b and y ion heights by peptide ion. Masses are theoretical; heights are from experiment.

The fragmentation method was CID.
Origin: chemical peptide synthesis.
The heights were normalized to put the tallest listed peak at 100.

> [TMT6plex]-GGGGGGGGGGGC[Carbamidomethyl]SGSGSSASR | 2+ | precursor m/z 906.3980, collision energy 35
[1017.437,100] <b12>
[1104.469,99] <b13>
[629.320,86] <b7>
[1248.522,80] <b15>
[572.299,76] <b6>
[857.406,73] <b11>
[708.327,72] <y8>
[686.342,71] <b8>
[800.385,71] <b10>
[743.363,70] <b9>
[1126.454,67] <y13>
[515.278,64] <b5>
[795.359,63] <y9>
[1183.476,60] <y14>
[1240.497,60] <y15>
[1354.540,59] <y17>
[1392.576,59] <b17>
[458.256,58] <b4>
[1161.490,57] <b14>
[1637.677,57] <b20>
[564.274,55] <y6>
[1297.519,52] <y16>
[1525.604,49] <y20>
[1550.645,44] <b19>
[1468.583,43] <y19>
[1305.544,42] <b16>
[401.235,40] <b3>
[1069.433,38] <y12>
[1012.411,37] <y11>
[1411.562,36] <y18>
[651.306,34] <y7>
[507.252,30] <y5>
[1479.608,30] <b18>
[955.390,26] <y10>
[344.213,24] <b2>
[287.192,22] <b1>
[420.220,21] <y4>
[333.188,10] <y3>
[563.731,10] <y13++>
[734.795,5] <y19++>
[262.151,3] <y2>
[763.306,3] <y20++>
[535.220,2] <y12++>
[649.263,2] <y16++>
[706.284,2] <y18++>

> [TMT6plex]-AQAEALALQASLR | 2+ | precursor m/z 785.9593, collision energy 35
[884.504,100] <b7>
[942.573,89] <y9>
[629.346,85] <b4>
[700.383,80] <b5>
[813.467,70] <b6>
[1142.653,65] <y11>
[429.266,57] <b2>
[758.452,56] <y7>
[1071.616,56] <y10>
[1270.711,47] <y12>
[997.588,44] <b8>
[301.207,37] <b1>
[871.536,36] <y8>
[687.415,35] <y6>
[500.303,32] <b3>
[1125.646,27] <b9>
[1196.684,21] <b10>
[574.331,20] <y5>
[446.272,12] <y4>
[1283.716,8] <b11>
[375.235,7] <y3>
[1396.800,7] <b12>
[288.203,3] <y2>
[471.790,1] <y9++>

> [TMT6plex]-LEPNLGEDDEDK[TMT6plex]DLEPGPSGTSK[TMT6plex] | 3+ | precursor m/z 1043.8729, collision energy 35
[959.536,100] <y8>
[1086.041,89] <b15++>
[1329.661,34] <y21++>
[964.978,33] <b13++>
[837.477,29] <y12++>
[1201.663,24] <y10>
[1456.664,24] <b11>
[472.297,20] <b2>
[1017.026,19] <y15++>
[1212.595,16] <b9>
[1021.520,14] <b14++>
[1097.568,14] <b8>
[805.462,9] <y6>
[1074.539,8] <y16++>
[1088.578,8] <y9>
[1163.078,8] <b17++>
[894.991,6] <y13++>
[1167.571,6] <y18++>
[621.377,5] <y4>
[796.477,5] <b5>
[907.465,5] <b12++>
[982.541,5] <b7>
[343.254,4] <b1>
[376.276,4] <y1>
[463.308,4] <y2>
[480.272,4] <y8++>
[862.483,4] <y7>
[1224.113,4] <y19++>
[1341.637,4] <b10>
[1394.182,4] <y22++>
[683.393,3] <b4>
[1377.672,3] <b22++>
[1134.568,2] <b16++>
[1211.605,2] <b18++>
[1283.632,2] <b20++>
[1316.690,2] <y11>
[1334.156,2] <b21++>
[1673.947,2] <y12>
[564.355,1] <y3>
[708.409,1] <y5>
[1255.121,1] <b19++>
[1928.949,1] <b13>

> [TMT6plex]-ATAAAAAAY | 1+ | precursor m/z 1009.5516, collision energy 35
[828.478,100] <b8>
[757.441,97] <b7>
[686.403,67] <b6>
[615.366,43] <b5>
[544.329,24] <b4>
[473.292,11] <b3>
[402.255,5] <b2>
[301.207,1] <b1>

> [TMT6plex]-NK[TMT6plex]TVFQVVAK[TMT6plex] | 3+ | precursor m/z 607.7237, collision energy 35
[638.395,100] <b7++>
[588.861,88] <b6++>
[546.381,71] <y3>
[687.929,54] <b8++>
[447.313,52] <y2>
[524.831,50] <b5++>
[451.297,43] <b4++>
[739.479,43] <y9++>
[645.450,35] <y4>
[376.276,23] <y1>
[920.577,22] <y6>
[401.763,20] <b3++>
[723.448,19] <b9++>
[773.508,14] <y5>
[510.326,8] <y7++>
[351.239,6] <b2++>
[901.587,6] <b4>
[1048.656,4] <b5>
[273.694,3] <y3++>
[344.213,3] <b1>
[1019.645,3] <y7>
[802.519,2] <b3>
[1120.693,2] <y8>
[1176.714,2] <b6>
[701.471,1] <b2>
[1275.782,1] <b7>

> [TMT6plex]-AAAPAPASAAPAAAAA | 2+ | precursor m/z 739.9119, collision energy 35
[1008.568,100] <b10>
[471.256,33] <y6>
[611.371,33] <b5>
[937.530,19] <b9>
[779.461,14] <b7>
[868.452,14] <y11>
[443.282,10] <b3>
[542.293,10] <y7>
[708.424,10] <b6>
[1036.542,10] <y13>
[372.244,5] <b2>